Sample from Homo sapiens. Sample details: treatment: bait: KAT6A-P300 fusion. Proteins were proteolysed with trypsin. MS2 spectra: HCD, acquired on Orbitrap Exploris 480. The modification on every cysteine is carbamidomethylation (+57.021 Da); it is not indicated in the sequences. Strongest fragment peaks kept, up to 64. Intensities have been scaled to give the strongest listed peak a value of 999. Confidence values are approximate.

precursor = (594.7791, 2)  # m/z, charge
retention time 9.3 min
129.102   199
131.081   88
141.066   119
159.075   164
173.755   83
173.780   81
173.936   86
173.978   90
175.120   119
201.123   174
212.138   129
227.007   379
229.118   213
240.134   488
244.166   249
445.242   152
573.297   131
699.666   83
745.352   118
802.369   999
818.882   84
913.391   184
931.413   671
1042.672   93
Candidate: GTVEGGDQSNPK (secure, 99%)
Monoisotopic mass: 1187.5418 Da; Share of listed intensity explained: 76%; Bonds covered: 7 of 11; Protein: Treacle protein (TCOF1, Q13428); Precursor neutral mass: 1187.544 Da; Cleavage: one end was not made by the enzyme; Order not fixed by the main ion series: G1-T2, G6-D7, S9-N10, P11-K12
Annotated peaks: {"y1-H2O": 129.102, "a2": 131.081, "b2-H2O": 141.066, "b2": 159.075, "internal TV": 201.123, "internal VE": 229.118, "b3-H2O": 240.134, "y2": 244.166, "y4": 445.242, "y5": 573.297, "y7": 745.352, "y8": 802.369, "y9-H2O": 913.391, "y9": 931.413}